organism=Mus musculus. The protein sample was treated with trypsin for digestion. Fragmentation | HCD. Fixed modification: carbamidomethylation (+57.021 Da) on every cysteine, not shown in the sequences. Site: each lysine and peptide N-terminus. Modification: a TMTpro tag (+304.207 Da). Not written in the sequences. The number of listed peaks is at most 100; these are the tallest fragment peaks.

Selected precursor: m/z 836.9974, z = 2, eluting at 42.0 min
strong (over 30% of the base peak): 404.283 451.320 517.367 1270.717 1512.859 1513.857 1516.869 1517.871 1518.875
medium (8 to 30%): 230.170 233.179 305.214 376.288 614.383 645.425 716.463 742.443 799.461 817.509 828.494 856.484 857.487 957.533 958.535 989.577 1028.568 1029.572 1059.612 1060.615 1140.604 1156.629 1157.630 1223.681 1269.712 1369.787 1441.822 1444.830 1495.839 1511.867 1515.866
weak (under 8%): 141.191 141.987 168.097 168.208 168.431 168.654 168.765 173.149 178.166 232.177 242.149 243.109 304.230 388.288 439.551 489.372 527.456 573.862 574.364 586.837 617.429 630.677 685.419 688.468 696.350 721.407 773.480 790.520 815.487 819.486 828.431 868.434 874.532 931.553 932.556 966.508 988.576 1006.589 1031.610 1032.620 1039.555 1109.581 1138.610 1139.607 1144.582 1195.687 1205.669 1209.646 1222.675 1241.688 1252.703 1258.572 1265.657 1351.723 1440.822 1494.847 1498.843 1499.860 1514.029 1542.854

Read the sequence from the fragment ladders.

Precursor (2+) at m/z 836.9974: neutral mass 1671.980 Da.

y ladder as read from the C-terminus, with water plus a proton (19.018) as the base:
y1 451.320: +432.302 = K(+304.21)
y2 614.383: +163.063 = Y
y3 685.419: +71.036 = A
y4 742.443: +57.024 = G
y5 799.461: +57.018 = G
y6 856.484: +57.023 = G
y7 957.533: +101.049 = T
y8 1028.568: +71.035 = A
y9 1156.629: +128.061 = Q
y10 1269.712: +113.083 = L/I
Gap from the last y ion to MH+: 403.28 = V with the terminal +304.21

Take a proton (1.007) as the start and read the b series from the N-terminus:
b1 404.283: +403.276 = V with the terminal +304.21
b2 517.367: +113.084 = L/I
b3 645.425: +128.058 = Q
b4 716.463: +71.038 = A
b5 817.509: +101.046 = T
b6 874.532: +57.023 = G
b7 931.553: +57.021 = G
b8 988.576: +57.023 = G
b9 1059.612: +71.036 = A
b10 1222.675: +163.063 = Y
From the end of the b ladder to the whole peptide (MH+, less water): 432.30 = K(+304.21)

With a calculated mass of 1671.981 Da, VIQATGGGAYK is the matched peptide. Telling L from I takes more than these masses.

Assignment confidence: confident, 99%
Fragment assignments: 404.283 [b1]; 517.367 [b2]; 451.320 [y1]; 645.425 [b3]; 376.288 [a1]; 857.487 [y6 iso1]; 856.484 [y6]; 716.463 [b4]; 305.214 [intact tag]; 957.533 [y7]; 1028.568 [y8]; 614.383 [y2]; 817.509 [b5]; 1269.712 [y10]; 1156.629 [y9]; 799.461 [y5]; 742.443 [y4]; 1059.612 [b9]; 685.419 [y3]; 1139.607 [y9-NH3]; 932.556 [b7 iso1]; 931.553 [b7]; 988.576 [b8]; 874.532 [b6]; 1222.675 [b10]; 489.372 [a2]; 688.468 [a4]; 617.429 [a3]; 1138.610 [y9-H2O]; 243.109 [int(GGGA)]; 1031.610 [a9]